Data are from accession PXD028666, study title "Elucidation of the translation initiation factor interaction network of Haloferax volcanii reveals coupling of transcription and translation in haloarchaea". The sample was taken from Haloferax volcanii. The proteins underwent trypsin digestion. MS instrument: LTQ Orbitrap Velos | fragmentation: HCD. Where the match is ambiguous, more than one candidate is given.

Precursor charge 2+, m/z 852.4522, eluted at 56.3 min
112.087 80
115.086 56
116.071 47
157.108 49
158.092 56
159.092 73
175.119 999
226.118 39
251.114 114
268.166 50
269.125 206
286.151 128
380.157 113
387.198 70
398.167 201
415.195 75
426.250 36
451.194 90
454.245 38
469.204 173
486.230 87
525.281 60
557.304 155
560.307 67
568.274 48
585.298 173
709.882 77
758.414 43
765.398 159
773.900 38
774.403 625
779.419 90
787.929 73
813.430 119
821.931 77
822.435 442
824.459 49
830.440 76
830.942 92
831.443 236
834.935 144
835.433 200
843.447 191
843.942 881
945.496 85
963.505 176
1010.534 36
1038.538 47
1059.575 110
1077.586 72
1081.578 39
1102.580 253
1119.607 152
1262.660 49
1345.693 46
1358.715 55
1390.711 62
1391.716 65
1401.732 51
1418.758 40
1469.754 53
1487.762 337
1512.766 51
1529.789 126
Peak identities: 175.119 is y1 +R, 1119.607 is y9, 560.307 is y9++, 1418.758 is y12 +EAV, 709.882 is y12++, 787.929 is y13++ +R, 286.151 is b2 +ER, 415.195 is b3 +E, 486.230 is b4 +A, 585.298 is b5 +V, 1038.538 is b9, 1529.789 is b13, 765.398 is b13++, 157.108 is y1-H2O, 158.092 is y1-NH3, 1102.580 is y9-NH3, 1401.732 is y12-NH3, 779.419 is y13-NH3++, 269.125 is b2-NH3, 398.167 is b3-NH3, 469.204 is b4-NH3, 568.274 is b5-NH3, 835.433 is b8-NH3, 1512.766 is b13-NH3, 387.198 is a3, 557.304 is a5, 843.447 is parent-H2O++, 843.942 is parent-NH3++, 268.166 is internal-AVP, 454.245 is internal-PGLW, 525.281 is internal-PGLWA, 112.087 is imm R-NH3, 159.092 is imm W
Likeliest peptide: EREAVPGLWATYRR
Estimated confidence: 0.99
Alternatives: -
Modifications: none | Formula: C76H118N24O21 | Mass error: -0.3 ppm | Cleavages seen: 7 of 13 | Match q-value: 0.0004 | Source protein: NUDIX domain-containing protein (JK351_12485, A0A8T5C3S2)